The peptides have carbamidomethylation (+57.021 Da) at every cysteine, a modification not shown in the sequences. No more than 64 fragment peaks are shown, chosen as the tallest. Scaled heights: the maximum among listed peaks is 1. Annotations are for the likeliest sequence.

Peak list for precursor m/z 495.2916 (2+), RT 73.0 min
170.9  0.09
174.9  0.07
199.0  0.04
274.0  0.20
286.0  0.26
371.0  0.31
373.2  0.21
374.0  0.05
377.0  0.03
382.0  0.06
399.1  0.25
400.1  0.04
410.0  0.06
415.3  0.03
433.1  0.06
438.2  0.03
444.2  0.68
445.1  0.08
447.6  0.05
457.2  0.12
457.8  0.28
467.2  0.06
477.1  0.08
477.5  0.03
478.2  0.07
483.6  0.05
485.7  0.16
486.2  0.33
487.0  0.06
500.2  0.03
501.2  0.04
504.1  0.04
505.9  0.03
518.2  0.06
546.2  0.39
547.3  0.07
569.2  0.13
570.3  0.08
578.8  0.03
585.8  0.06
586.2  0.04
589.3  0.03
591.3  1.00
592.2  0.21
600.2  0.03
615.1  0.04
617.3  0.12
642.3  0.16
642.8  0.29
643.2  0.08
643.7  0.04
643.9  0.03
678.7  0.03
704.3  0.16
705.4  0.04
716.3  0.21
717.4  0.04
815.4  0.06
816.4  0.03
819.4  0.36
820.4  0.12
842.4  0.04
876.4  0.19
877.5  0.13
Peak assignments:
m/z 274.0: y2
m/z 373.2: y3
m/z 444.2: y4
m/z 591.3: y5
m/z 704.3: y6
m/z 819.4: y7
m/z 876.4: y8
m/z 170.9: b2
m/z 286.0: b3
m/z 399.1: b4
m/z 546.2: b5
m/z 617.3: b6
m/z 716.3: b7
m/z 815.4: b8
m/z 518.2: a5
m/z 589.3: a6
m/z 486.2: p-H2O 2+
m/z 374.0: y3 13C
m/z 400.1: b4 13C
m/z 445.1: y4 13C
m/z 547.3: b5 13C
m/z 592.2: y5 13C
m/z 705.4: y6 13C
m/z 717.4: b7 13C
m/z 816.4: b8 13C
m/z 820.4: y7 13C
m/z 877.5: y8 13C
Ranked matches:
1. IGDLFAVVR (secure)
Mods: none; Monoisotopic mass: 988.5706 Da; Precursor mass error: -1.9 ppm; Measured neutral mass: 988.569 Da; Residues the ladder does not order: none

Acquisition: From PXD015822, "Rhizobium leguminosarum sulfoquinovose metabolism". Species of origin: Rhizobium cf. leguminosarum. Experimental condition: material: whole cell lysate; treatment: sulfoquinovose. Protein digestion was performed with trypsin. The peptide ions were fragmented by CID; the mass spectrometer was LTQ Orbitrap Elite. Fragment tolerance: 0.5 m/z.